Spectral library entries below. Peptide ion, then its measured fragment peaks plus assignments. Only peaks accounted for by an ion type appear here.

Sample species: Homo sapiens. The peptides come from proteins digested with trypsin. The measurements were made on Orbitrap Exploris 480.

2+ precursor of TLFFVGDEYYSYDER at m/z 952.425
1. 102.055|121 [imm(E)]
2. 120.081|999 [imm(F)]
3. 136.076|611 [imm(Y)]
4. 175.119|309 [y1]
5. 187.144|605 [a2]
6. 215.139|748 [b2]
7. 267.149|322 [int. FF-CO]
8. 295.145|223 [int. FF]
9. 304.162|484 [y2]
10. 362.208|460 [b3]
11. 669.284|229 [y5]
12. 832.342|164 [y6]
13. 995.401|145 [y7]
14. 1124.455|308 [y8]
15. 1239.475|113 [y9]
16. 1296.500|908 [y10]
17. 1395.579|406 [y11]
18. 1542.636|220 [y12]
19. 1689.713|83 [y13]
Confidence in the match: 99%